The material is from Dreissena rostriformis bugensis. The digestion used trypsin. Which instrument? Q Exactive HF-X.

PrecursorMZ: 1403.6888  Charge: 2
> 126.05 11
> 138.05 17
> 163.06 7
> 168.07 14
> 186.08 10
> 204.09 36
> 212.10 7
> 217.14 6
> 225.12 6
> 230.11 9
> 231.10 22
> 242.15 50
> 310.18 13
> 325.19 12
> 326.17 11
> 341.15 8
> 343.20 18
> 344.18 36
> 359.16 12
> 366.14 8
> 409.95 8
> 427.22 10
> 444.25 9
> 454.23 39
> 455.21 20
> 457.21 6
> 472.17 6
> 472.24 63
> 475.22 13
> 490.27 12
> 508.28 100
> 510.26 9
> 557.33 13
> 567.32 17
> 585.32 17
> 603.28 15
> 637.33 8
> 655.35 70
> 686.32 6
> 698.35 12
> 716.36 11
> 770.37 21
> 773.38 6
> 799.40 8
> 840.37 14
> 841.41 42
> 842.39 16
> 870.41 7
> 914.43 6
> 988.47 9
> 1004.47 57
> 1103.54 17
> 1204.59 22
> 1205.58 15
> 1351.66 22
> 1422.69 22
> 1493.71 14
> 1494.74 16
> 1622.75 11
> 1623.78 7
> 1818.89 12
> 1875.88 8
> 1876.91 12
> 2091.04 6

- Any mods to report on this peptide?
  None.

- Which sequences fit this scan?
  IQTEIMTNGPVEAAFTVYADFPTYK, 99%

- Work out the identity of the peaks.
  m/z 212.10: QT-H2O internal
m/z 225.12: b2-NH3
m/z 230.11: QT internal
m/z 231.10: TE internal
m/z 242.15: b2
m/z 310.18: y2
m/z 325.19: b3-H2O
m/z 326.17: b3-NH3
m/z 341.15: QTE-H2O internal
m/z 343.20: b3
m/z 344.18: TEI internal
m/z 359.16: QTE internal
m/z 444.25: a4
m/z 454.23: b4-H2O
m/z 455.21: b4-NH3
m/z 472.24: b4
m/z 475.22: TEIM internal
m/z 490.27: y4-H2O
m/z 508.28: y4
m/z 557.33: a5
m/z 567.32: b5-H2O
m/z 585.32: b5
m/z 637.33: y5-H2O
m/z 655.35: y5
m/z 698.35: b6-H2O
m/z 716.36: b6
m/z 770.37: y6
m/z 799.40: b7-H2O
m/z 841.41: y7
m/z 914.43: b8-NH3
m/z 988.47: b9
m/z 1004.47: y8
m/z 1103.54: y9
m/z 1204.59: y10
m/z 1351.66: y11
m/z 1422.69: y12
m/z 1493.71: y13
m/z 1622.75: y14
m/z 1818.89: y16
m/z 1875.88: y17

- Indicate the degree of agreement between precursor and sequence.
  The deviation from the calculated m/z of 1403.6858 is +2.1 ppm.

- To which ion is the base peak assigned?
  The annotation at m/z 508.28 is y4, which stands for the last 4 residues (PTYK), charge 1+.